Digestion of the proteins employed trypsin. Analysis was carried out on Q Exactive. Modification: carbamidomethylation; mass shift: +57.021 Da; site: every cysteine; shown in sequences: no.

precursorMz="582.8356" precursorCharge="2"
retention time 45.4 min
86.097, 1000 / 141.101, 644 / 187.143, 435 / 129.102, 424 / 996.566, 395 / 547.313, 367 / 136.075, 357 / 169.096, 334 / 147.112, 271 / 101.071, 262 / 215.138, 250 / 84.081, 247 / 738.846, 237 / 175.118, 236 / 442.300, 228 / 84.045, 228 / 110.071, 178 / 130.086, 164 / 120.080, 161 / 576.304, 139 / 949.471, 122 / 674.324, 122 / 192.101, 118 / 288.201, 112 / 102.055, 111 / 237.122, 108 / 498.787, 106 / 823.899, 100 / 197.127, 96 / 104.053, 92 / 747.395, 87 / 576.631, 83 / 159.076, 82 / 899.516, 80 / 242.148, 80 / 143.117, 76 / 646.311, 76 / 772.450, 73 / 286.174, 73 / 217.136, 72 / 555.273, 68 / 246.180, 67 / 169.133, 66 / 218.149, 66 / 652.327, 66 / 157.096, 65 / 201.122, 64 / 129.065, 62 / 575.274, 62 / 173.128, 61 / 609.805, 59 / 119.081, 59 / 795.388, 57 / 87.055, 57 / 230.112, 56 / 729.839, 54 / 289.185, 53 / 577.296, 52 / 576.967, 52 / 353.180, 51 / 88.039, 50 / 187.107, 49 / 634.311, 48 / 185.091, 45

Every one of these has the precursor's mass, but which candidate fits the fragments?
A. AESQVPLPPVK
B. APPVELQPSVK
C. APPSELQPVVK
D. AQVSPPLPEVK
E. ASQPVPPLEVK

Answer: C

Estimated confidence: high
Fragment assignments:
| m/z | ion |
|---|---|
| 84.05 | imm(E-H2O) |
| 84.08 | imm(K-NH3) |
| 86.10 | imm(L/I) |
| 101.07 | imm(Q) |
| 102.06 | imm(E) |
| 129.10 | y1-H2O |
| 130.09 | y1-NH3 |
| 141.10 | a2 |
| 147.11 | y1 |
| 169.10 | b2 |
| 246.18 | y2 |
| 353.18 | b4 |
| 442.30 | y4 |
| 498.79 | y9 2+ |
| 547.31 | y10 2+ |
| 555.27 | int PSELQ |
| 577.30 | b6-H2O |
| 652.33 | int PPSELQ |
| 899.52 | y8 |
| 996.57 | y9 |